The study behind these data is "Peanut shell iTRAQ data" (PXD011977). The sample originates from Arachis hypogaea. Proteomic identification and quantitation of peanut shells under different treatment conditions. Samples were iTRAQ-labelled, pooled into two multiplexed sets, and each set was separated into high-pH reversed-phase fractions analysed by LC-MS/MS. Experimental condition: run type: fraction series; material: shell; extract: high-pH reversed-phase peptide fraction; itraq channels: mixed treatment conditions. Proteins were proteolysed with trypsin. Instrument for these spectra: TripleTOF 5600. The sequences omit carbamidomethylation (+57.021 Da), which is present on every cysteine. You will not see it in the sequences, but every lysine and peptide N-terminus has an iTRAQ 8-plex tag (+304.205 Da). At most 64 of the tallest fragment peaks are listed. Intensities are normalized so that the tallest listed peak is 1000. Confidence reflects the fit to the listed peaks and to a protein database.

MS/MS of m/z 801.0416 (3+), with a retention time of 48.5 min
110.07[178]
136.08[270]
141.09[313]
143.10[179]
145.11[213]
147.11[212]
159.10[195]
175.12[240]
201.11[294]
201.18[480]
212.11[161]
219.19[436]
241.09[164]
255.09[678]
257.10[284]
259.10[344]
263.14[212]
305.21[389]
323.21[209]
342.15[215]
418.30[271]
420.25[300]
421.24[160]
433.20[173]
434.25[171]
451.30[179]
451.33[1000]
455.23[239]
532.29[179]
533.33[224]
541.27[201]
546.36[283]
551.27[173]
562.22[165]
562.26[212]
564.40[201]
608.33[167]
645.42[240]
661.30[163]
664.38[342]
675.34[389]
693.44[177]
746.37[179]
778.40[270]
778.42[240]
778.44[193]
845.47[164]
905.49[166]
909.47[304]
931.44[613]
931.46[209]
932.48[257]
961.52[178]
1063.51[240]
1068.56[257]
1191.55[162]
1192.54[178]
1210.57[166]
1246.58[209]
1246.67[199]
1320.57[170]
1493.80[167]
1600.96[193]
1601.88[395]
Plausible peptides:
  DMLNMATEEMGQAIEEER (0.50)
  DMINMATEEMGQAIEEER (0.50)
Explained peaks (first sequence): {"y1": 175.12, "y3": 433.20, "y4": 562.26, "y6": 746.37, "y8": 931.44, "y10": 1191.55, "y11": 1320.57, "b2": 551.27, "b3": 664.38, "b4": 778.42, "b8": 1210.57, "b7-18": 1063.51, "cleaved tag": 305.21}